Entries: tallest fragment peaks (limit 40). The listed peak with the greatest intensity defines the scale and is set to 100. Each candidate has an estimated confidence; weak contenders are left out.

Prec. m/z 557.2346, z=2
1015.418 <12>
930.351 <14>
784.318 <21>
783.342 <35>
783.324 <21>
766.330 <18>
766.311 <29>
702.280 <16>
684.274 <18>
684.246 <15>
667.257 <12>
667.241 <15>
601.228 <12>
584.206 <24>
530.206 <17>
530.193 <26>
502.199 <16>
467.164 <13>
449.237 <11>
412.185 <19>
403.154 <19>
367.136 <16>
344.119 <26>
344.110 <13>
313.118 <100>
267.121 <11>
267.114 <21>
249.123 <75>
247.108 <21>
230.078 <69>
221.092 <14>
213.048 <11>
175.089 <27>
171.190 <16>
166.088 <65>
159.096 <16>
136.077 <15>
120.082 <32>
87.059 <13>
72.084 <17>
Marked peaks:
166.088  y1
313.118  y2
412.185  y3
230.078  b2
344.119  b3
530.193  b4
601.228  b5
702.280  b6
249.123  y2-CH4SO
449.237  y4-CH4SO
213.048  b2-NH3
584.206  b5-NH3
684.274  b6-H2O
783.342  b7-H2O
784.318  b7-NH3
930.351  b8-H2O
502.199  a4
247.108  internal-VM(ox)
120.082  immonium F
Sequence: NDNWATVM(ox)F
P(correct): 0.99
Other candidates: none found
PTMs: oxidation on M8
Molecular formula: C49H68N12O16S
Calculated mass: 1112.4597 Da
Precursor error: -4.5 ppm
Share of listed intensity explained: 64%
Bonds covered: 7 of 8
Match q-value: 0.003
From protein: Neutrophil cytosol factor 2 (NCF2, P19878)
Observed mass: 1112.455 Da

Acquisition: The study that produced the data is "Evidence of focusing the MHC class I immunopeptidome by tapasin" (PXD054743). Source species: Homo sapiens. The sample: strain: LCL 721.220; material: B-lymphoblast cell line; genotype: HLA-B*44:05 W147A mutant with tapasin; extract: MHC class I immunoaffinity purified peptides, acid eluted; fraction: 3. Enzyme field: none; sample not digested. Run on TripleTOF 5600.